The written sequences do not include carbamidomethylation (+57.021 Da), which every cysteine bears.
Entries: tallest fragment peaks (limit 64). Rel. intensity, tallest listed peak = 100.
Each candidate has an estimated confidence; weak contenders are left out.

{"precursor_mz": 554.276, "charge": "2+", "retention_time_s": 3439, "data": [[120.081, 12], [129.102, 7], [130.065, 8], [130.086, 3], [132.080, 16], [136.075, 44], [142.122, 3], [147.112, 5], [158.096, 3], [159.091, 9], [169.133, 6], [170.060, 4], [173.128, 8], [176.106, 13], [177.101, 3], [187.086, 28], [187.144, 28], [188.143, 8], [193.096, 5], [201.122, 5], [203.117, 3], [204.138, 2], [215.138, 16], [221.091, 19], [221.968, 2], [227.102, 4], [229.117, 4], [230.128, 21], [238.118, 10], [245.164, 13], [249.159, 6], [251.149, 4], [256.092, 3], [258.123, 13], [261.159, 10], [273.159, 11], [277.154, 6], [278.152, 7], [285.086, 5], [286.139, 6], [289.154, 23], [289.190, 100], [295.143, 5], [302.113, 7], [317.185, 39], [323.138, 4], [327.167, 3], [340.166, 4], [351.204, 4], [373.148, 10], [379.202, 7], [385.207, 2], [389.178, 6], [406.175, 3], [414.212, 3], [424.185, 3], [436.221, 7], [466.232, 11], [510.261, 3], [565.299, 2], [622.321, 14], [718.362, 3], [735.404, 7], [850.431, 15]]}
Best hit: AWDIGVSTMK
Confidence: 99%
PTMs: none | Molecular formula: C49H78N12O15S | Monoisotopic mass: 1106.5430 Da | Cleavages seen: 8 of 9 | Protein's organism: Mus musculus | Neutral mass: 1106.537 Da | Stretches of unproven order: A1-W2
Ions assigned: 129.10 = y1-H2O+, 130.09 = y1-NH3+, 147.11 = y1+, 159.09 = Imm-W, 230.13 = a2+, 258.12 = b2+, 278.15 = y2+, 373.15 = b3+, 379.20 = y3+, 466.23 = y4+, 565.30 = y5+, 622.32 = y6+, 735.40 = y7+, 850.43 = y8+

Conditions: Sample: Mus musculus. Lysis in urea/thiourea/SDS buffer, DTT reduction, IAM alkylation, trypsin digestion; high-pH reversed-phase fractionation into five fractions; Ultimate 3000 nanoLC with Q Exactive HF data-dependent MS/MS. Sample details: material: male germ cells; fraction: fraction 3. Enzyme used for proteolysis: trypsin. These are HCD spectra acquired on Q Exactive HF.